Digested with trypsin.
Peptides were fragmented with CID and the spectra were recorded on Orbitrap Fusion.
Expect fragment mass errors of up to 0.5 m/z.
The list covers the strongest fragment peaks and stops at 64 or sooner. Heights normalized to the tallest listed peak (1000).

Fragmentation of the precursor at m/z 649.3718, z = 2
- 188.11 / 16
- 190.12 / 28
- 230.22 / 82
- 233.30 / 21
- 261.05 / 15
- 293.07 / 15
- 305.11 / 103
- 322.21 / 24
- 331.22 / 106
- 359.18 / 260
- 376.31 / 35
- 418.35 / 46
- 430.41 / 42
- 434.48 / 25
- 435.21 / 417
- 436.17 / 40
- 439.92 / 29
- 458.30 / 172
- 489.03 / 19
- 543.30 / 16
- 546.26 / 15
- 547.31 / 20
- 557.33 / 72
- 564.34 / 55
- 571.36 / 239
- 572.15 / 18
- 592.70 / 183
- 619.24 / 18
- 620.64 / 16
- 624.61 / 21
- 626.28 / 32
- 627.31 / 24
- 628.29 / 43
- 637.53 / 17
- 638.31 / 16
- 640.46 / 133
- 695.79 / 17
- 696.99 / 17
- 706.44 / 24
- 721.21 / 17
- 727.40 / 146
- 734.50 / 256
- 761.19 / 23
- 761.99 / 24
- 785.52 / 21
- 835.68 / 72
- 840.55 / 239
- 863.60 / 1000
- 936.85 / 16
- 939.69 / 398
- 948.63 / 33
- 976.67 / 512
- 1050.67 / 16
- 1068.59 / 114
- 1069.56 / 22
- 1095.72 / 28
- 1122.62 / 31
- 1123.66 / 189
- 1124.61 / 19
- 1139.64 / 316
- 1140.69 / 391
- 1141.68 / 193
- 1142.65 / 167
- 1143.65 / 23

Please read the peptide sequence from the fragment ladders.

The precursor sits at m/z 649.3718 with charge 2+, so the neutral mass is 1296.729 Da.

y series, reading in from the C-terminus, initial value water plus a proton (19.018):
y2 322.21: +303.19 = possibly F + R, or M(+15.99) + R (order not shown)
y3 435.21: +113.00 = L/I
y4 564.34: +129.13 = E
y5 727.40: +163.06 = Y
y6 840.55: +113.15 = L/I
y7 939.69: +99.14 = V
Last y -> MH+ (whole peptide): 358.05 = E with the terminal +229.16

With a proton (1.007) as the starting point, the b ladder from the N-terminus reads:
b1 359.18: +358.17 = E with the terminal +229.16
b2 458.30: +99.12 = V
b3 571.36: +113.06 = L/I
b4 734.50: +163.14 = Y
b5 863.60: +129.10 = E
b6 976.67: +113.07 = L/I
b7 1123.66: +146.99 = F
Subtract the last b ion from the whole peptide (MH+, less water): 156.07 = R

The spectrum is assigned to [+229.1629]-EVLYEIFR, calculated mass 1296.728 Da. The ladders do not distinguish L from I.

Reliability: very high
Annotated peaks:
| m/z | ion |
|---|---|
| 305.11 | y2-NH3 |
| 322.21 | y2 |
| 331.22 | a1 |
| 359.18 | b1 |
| 418.35 | y3-NH3 |
| 430.41 | a2 |
| 435.21 | y3 |
| 436.17 | y3 iso1 |
| 458.30 | b2 |
| 564.34 | y4 |
| 571.36 | b3 |
| 640.46 | p-H2O(2+) |
| 706.44 | a4 |
| 727.40 | y5 |
| 734.50 | b4 |
| 840.55 | y6 |
| 863.60 | b5 |
| 939.69 | y7 |
| 948.63 | a6 |
| 976.67 | b6 |
| 1095.72 | a7 |
| 1123.66 | b7 |
| 1124.61 | b7 iso1 |